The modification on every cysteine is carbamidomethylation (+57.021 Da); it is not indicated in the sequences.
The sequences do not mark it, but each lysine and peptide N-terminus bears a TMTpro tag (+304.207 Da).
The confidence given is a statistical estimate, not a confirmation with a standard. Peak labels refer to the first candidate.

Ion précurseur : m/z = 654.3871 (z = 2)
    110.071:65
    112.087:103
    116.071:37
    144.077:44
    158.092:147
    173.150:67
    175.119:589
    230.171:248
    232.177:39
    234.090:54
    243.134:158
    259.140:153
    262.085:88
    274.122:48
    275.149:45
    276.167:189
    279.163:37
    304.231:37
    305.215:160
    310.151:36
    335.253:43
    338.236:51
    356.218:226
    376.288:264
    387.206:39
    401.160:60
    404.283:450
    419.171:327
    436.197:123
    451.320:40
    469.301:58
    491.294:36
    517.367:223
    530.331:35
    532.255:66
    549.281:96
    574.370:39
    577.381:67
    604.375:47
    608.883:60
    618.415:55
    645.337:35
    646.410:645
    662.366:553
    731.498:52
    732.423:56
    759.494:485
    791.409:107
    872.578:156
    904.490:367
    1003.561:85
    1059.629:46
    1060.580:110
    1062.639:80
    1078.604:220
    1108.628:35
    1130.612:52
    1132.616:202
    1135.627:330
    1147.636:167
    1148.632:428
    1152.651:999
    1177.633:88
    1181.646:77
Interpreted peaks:
112.087 → R-NH3 immonium
158.092 → y1-NH3
175.119 → y1
234.090 → int CT-CO
243.134 → int LE
259.140 → y2-NH3
262.085 → int CT
274.122 → int IC
276.167 → y2
305.215 → tag ion
356.218 → int LEL
376.288 → a1
387.206 → y6-H2O 2+
404.283 → b1
419.171 → y3-NH3
436.197 → y3
469.301 → int LELI
517.367 → b2
532.255 → y4-NH3
549.281 → y4
618.415 → a3
645.337 → y5-NH3
646.410 → b3
662.366 → y5
731.498 → a4
759.494 → b4
791.409 → y6
872.578 → b5
904.490 → y7
Putative peptide: VLELICTR (confident)
Modifications: only the fixed ones | Formula: C51[13C]7H103N13[15N]2O16S | Monoisotopic mass: 1306.7603 Da | Error: -0.5 ppm | Matched intensity: 59% | Bonds covered: 7 of 7 | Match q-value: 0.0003 | Precursor neutral mass: 1306.760 Da | Order not shown by the fragments: none

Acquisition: The origin of the sample is Homo sapiens. Recorded for this sample: strain: HepaRG. Digested with trypsin.